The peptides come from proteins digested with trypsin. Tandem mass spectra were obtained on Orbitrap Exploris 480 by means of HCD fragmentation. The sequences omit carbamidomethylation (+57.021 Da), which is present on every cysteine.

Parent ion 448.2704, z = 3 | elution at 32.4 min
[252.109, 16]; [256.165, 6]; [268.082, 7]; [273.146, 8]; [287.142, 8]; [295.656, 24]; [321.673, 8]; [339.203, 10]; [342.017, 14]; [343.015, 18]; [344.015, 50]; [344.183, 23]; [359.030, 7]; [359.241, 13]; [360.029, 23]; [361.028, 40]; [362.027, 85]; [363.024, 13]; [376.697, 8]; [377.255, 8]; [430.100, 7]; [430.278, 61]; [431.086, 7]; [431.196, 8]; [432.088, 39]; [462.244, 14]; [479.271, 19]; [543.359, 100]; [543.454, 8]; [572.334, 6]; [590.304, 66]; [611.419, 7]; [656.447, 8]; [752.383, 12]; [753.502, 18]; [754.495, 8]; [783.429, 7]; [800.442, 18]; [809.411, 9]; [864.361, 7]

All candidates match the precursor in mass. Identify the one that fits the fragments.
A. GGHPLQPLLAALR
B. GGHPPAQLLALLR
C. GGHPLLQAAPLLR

A, i.e. GGHPLQPLLAALR. The b and y ions that match come to 12 for A, 1 for B and 2 for C.

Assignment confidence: 99%
Fragment assignments: [(252.109, "b(3)"), (256.165, "int. LAA"), (287.142, "b(6)-NH3^2"), (295.656, "b(6)^2"), (339.203, "int. PLQ"), (344.183, "b(7)^2"), (359.241, "y(3)"), (377.255, "y(7)^2"), (430.278, "y(4)"), (462.244, "b(5)"), (543.359, "y(5)"), (590.304, "b(6)"), (656.447, "y(6)"), (753.502, "y(7)"), (800.442, "b(8)")]